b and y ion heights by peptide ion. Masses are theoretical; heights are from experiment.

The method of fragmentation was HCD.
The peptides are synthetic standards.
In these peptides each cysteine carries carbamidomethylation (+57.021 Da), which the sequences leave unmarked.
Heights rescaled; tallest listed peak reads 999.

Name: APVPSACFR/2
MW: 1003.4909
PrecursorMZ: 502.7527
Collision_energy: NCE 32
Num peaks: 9
169.097 410 b2
175.119 30 y1
268.166 70 b3
369.174 250 y6 2+
482.218 20 y3
553.255 40 y4
640.287 130 y5
737.340 999 y6
836.408 120 y7

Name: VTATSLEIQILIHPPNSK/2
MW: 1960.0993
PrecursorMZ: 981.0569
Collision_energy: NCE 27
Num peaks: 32
147.113 20 y1
201.123 50 b2
234.145 20 y2
272.160 10 b3
373.208 70 b4
445.241 70 y4
460.240 30 b5
542.293 999 y5
573.324 50 b6
679.352 320 y6
702.367 110 b7
751.440 10 y13 2+
792.436 130 y7
794.956 30 y14 2+
815.451 70 b8
845.480 60 y15 2+
880.999 80 y16 2+
905.520 260 y8
931.523 40 y17 2+
943.509 90 b9
1018.604 170 y9
1056.594 140 b10
1146.663 250 y10
1169.678 90 b11
1259.747 220 y11
1282.762 60 b12
1388.790 200 y12
1419.821 260 b13
1501.874 70 y13
1516.873 10 b14
1588.906 70 y14
1689.953 20 y15

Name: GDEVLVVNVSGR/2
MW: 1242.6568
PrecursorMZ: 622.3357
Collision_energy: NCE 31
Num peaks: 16
173.056 250 b2
175.119 30 y1
232.140 60 y2
302.098 559 b3
319.172 110 y3
401.167 280 b4
418.241 70 y4
514.251 150 b5
532.284 350 y5
613.319 70 b6
631.352 889 y6
712.388 20 b7
730.421 989 y7
843.505 999 y8
942.573 130 y9
1071.616 10 y10

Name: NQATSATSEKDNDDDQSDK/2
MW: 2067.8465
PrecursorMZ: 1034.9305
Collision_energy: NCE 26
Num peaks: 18
243.109 712 b2
262.140 237 y2
314.146 637 b3
349.172 325 y3
415.194 225 b4
477.230 999 y4
592.257 912 y5
674.310 225 b7
707.284 524 y6
913.880 974 y17 2+
936.354 549 y8
961.878 799 b18 2+
1051.381 262 y9
1133.507 300 b11
1179.476 287 y10
1362.577 237 b13
1395.551 212 y12
1496.598 250 y13

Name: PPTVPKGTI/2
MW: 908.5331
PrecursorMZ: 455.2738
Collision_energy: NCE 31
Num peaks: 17
132.102 90 y1
195.113 60 b2
233.150 90 y2
296.160 50 b3
339.203 30 b7 2+
389.727 110 b8 2+
395.229 220 b4
406.747 579 y8 2+
418.266 50 y4
492.282 20 b5
515.319 999 y5
614.387 190 y6
620.377 100 b6
677.398 30 b7
715.435 180 y7
778.446 30 b8
812.488 290 y8

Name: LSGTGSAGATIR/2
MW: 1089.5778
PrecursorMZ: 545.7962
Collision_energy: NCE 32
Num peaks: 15
175.119 140 y1
201.123 290 b2
258.145 20 b3
288.203 30 y2
359.193 40 b4
389.251 90 y3
417.227 30 y9 2+
460.288 80 y4
517.309 579 y5
588.346 420 y6
675.378 400 y7
732.400 999 y8
833.448 250 y9
890.469 889 y10
977.501 709 y11

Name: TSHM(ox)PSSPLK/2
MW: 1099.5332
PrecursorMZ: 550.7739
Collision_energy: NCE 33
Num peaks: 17
147.113 350 y1
189.087 60 b2
260.197 50 y2
326.146 400 b3
357.250 240 y3
421.179 30 b8 2+
444.282 70 y4
456.734 979 y8 2+
473.181 350 b4
500.250 210 y9 2+
531.314 40 y5
628.366 999 y6
657.266 20 b6
744.298 110 b7
775.402 350 y7
912.461 70 y8
954.435 80 b9

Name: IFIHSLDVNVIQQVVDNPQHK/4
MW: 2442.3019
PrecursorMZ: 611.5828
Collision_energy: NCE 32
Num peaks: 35
147.113 210 y1
261.160 240 b2
284.172 250 y2
312.167 70 y5 2+
369.680 40 y6 2+
398.207 60 y10 3+
413.727 180 b7 2+
419.214 130 y7 2+
463.261 60 b8 2+
468.749 100 y8 2+
509.283 609 y4
511.303 150 b4
520.282 340 b9 2+
532.778 180 y9 2+
569.816 150 b10 2+
596.807 300 y10 2+
598.335 210 b5
623.326 490 y5
653.349 559 y11 2+
702.883 180 y12 2+
711.419 140 b6
738.353 749 y6
759.905 150 y13 2+
766.406 50 b20 3+
809.439 60 y14 2+
826.446 999 b7
837.421 879 y7
925.514 440 b8
936.490 599 y8
1039.557 929 b9
1064.548 320 y9
1138.625 380 b10
1192.607 120 y10
1251.710 60 b11
1305.691 40 y11